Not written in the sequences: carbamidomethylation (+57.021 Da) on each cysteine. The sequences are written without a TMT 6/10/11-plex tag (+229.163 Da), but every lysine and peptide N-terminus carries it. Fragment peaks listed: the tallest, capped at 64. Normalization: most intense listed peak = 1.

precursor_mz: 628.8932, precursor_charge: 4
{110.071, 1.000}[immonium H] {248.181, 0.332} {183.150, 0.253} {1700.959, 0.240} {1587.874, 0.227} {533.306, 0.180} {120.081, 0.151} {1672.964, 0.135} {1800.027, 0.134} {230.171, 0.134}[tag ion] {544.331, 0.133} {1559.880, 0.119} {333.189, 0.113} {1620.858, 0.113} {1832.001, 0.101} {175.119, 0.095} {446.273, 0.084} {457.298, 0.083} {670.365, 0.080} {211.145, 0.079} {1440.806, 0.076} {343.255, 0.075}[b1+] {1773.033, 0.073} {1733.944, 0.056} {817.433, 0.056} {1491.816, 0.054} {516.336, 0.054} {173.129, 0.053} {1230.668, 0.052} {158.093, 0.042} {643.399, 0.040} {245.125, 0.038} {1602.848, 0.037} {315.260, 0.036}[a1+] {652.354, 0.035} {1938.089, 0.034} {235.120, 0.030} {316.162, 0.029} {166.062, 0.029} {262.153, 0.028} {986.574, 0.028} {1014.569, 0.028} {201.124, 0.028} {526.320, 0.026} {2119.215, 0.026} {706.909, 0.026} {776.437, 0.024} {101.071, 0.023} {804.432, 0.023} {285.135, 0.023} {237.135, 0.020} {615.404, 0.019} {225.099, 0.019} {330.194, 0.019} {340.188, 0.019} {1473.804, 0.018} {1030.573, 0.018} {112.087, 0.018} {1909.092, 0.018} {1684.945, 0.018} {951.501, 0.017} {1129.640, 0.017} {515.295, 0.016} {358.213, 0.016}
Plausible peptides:
* LKEIKEELLHSEK	45%
* GRRAWLSVLLGLVLGFVLASR	20%
* none of these	35%
The fragments do not clearly separate these candidates.
Observed mass: 2511.544 Da

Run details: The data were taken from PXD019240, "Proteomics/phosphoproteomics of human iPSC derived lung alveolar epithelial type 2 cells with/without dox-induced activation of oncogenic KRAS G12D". Species: Homo sapiens. The sample: strain: iPSC line with NKX2-1 GFP and SFTPC tdTomato reporters; material: iPSC-derived alveolar epithelial type 2 cells; genotype: doxycycline-inducible KRAS G12D in AAVS1; extract: whole proteome; tmt mix: doxycycline vs vehicle. Proteins were digested with trypsin. Instrument | Q Exactive HF-X. These are deconvoluted peaks, so an ion of higher charge, the precursor included, can appear at its 1+ m/z.